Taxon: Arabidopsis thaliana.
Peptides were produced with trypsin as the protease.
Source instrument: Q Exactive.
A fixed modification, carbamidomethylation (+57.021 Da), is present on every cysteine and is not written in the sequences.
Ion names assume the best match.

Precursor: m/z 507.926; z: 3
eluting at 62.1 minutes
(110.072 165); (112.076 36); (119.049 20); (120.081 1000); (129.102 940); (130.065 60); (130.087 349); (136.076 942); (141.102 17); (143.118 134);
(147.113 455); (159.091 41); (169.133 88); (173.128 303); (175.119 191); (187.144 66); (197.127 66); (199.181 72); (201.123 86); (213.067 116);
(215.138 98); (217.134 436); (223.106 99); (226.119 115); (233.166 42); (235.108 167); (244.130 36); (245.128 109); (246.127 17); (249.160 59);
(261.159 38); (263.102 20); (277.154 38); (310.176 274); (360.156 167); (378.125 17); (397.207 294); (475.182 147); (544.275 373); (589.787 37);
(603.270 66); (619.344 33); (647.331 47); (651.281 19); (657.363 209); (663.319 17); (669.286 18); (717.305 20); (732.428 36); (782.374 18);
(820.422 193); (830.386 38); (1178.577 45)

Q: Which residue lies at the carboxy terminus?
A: Residue: lysine (K).

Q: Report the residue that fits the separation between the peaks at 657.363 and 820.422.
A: The residue mass of tyrosine (Y) is 163.063, which matches the gap of 163.059.

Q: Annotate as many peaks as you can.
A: 120.08 -> F immonium | 129.10 -> y1-H2O | 130.09 -> y1-NH3 | 136.08 -> Y immonium | 147.11 -> y1 | 169.13 -> a2 | 197.13 -> b2 | 217.13 -> internal-PF-CO | 233.17 -> internal-LF-CO | 235.11 -> internal-FS | 244.13 -> internal-DK | 245.13 -> internal-PF | 249.16 -> internal-YL-CO | 261.16 -> internal-LF | 263.10 -> internal-FD | 277.15 -> internal-YL | 310.18 -> y2 | 360.16 -> internal-PFD | 397.21 -> y3 | 475.18 -> internal-PFDD | 544.28 -> y4 | 589.79 -> y9++ | 657.36 -> y5 | 663.32 -> y10++ | 820.42 -> y6 | 1178.58 -> y9

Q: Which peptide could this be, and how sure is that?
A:
1. VPFDDKYLFSYK - very strong, 99%

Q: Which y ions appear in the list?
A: y1, y2, y3, y4, y5, y6, y9 and y10.

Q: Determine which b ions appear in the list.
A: b2.